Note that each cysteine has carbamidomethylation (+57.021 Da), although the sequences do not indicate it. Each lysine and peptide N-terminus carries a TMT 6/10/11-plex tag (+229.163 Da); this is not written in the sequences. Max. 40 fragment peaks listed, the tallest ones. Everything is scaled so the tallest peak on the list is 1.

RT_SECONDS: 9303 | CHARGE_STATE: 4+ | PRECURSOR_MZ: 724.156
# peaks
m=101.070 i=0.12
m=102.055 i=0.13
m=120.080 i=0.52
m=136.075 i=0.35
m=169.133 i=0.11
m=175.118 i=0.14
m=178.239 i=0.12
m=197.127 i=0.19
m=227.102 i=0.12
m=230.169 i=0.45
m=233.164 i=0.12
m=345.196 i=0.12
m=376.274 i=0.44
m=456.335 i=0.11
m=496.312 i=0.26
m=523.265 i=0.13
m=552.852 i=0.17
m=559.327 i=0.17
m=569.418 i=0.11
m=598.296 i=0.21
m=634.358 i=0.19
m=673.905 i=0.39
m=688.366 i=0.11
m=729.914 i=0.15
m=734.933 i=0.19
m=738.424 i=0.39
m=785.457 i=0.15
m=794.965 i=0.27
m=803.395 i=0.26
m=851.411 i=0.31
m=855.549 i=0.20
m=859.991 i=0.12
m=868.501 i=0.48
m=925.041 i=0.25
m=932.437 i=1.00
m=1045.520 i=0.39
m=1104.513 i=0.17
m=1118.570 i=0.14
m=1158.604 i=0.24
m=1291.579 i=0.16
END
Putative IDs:
1) SELEDEILFLENQLKEEK 0.99
PTMs: only the fixed ones; Molecular formula: C121[13C]12H216N25[15N]3O42; Calculated monoisotopic mass: 2892.5941 Da; Matched intensity: 67%; Cleavages seen: 13 of 17; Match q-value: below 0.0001
Fragment ions: 101.070 [immonium Q], 102.055 [immonium E], 120.080 [immonium F], 230.169 [intact tag], 376.274 [y1], 496.312 [y4(2+)], 552.852 [y5(2+)], 559.327 [b3], 634.358 [y3], 673.905 [y7(2+)], 688.366 [b4], 729.914 [y8-NH3(2+)], 738.424 [y8(2+)], 794.965 [y9(2+)], 803.395 [b5], 859.991 [y10-NH3(2+)], 868.501 [y10(2+)], 925.041 [y11(2+)], 932.437 [b6], 1045.520 [b7], 1158.604 [b8]

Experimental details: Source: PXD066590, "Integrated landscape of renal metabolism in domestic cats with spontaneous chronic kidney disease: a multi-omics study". Sample source (organism): Felis catus. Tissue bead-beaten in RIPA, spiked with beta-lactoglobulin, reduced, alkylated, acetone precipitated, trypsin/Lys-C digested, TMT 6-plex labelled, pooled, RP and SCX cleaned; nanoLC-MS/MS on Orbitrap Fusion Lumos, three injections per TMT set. Sample details: material: kidney cortex. Digestion: trypsin. What were the spectra measured on? Orbitrap Fusion Lumos.